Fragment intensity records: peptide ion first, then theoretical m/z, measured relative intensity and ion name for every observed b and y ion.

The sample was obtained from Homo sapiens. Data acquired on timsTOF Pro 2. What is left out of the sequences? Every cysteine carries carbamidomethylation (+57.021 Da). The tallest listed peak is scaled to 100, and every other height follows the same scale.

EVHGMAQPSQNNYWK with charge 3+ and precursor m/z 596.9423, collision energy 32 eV
1179.521, 39% b11 / 1036.485, 8% y8 / 939.432, 51% y7 / 937.420, 41% b9 / 852.400, 77% y6 / 753.335, 36% b7 / 724.341, 40% y5 / 625.276, 100% b6 /
554.239, 75% b5 / 518.746, 76% y8++ / 496.255, 51% y3 / 423.199, 79% b4 / 377.171, 64% b7++ / 366.177, 69% b3 / 333.192, 88% y2

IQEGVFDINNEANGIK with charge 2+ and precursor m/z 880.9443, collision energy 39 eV
1519.739, 8% y14 / 1501.692, 20% b14 / 1444.670, 27% b13 / 1390.696, 13% y13 / 1333.675, 28% y12 / 1330.627, 9% b12 / 1259.590, 25% b11 / 1234.606, 52% y11 /
1130.548, 24% b10 / 1087.538, 38% y10 / 1016.505, 3% b9 / 972.511, 33% y9 / 902.462, 22% b8 / 859.427, 100% y8 / 789.378, 25% b7 / 745.384, 23% y7 /
674.351, 32% b6 / 631.341, 39% y6 / 527.282, 89% b5 / 502.298, 20% y5 / 431.261, 26% y4 / 428.214, 39% b4 / 371.193, 29% b3 / 317.218, 23% y3 /
242.150, 40% b2

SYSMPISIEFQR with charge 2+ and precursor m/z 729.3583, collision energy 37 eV
1207.614, 72% y10 / 989.541, 67% y8 / 892.489, 23% y7 / 779.405, 70% y6 / 579.289, 35% y4 / 566.228, 71% b5 / 450.246, 100% y3 / 338.135, 98% b3

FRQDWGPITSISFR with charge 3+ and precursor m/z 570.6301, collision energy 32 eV
1000.500, 27% b8 / 920.520, 43% y8 / 823.467, 41% y7 / 790.363, 41% b6 / 733.342, 43% b5 / 710.383, 58% y6 / 609.336, 100% y5 / 551.277, 77% b9++ /
547.262, 52% b4 / 522.303, 23% y4 / 444.212, 69% b7++ / 432.235, 44% b3 / 409.219, 72% y3 / 395.685, 96% b6++

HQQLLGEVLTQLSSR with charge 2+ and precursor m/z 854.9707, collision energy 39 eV
1443.817, 35% y13 / 1315.758, 29% y12 / 1202.674, 16% y11 / 1089.590, 36% y10 / 1032.568, 28% y9 / 1018.568, 42% b9 / 905.484, 51% b8 / 903.526, 48% y8 /
806.416, 33% b7 / 804.457, 33% y7 / 691.373, 74% y6 / 677.373, 35% b6 / 620.352, 61% b5 / 590.326, 51% y5 / 507.267, 39% b4 / 462.267, 54% y4 /
394.183, 95% b3 / 266.125, 100% b2

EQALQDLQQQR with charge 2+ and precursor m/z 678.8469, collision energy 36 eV
1099.585, 12% y9 / 1028.548, 46% y8 / 926.458, 68% b8 / 915.464, 100% y7 / 787.406, 53% y6 / 685.315, 29% b6 / 672.379, 30% y5 / 570.288, 28% b5 /
559.295, 29% y4 / 442.230, 32% b4 / 431.236, 59% y3 / 329.146, 63% b3 / 303.178, 53% y2 / 258.108, 50% b2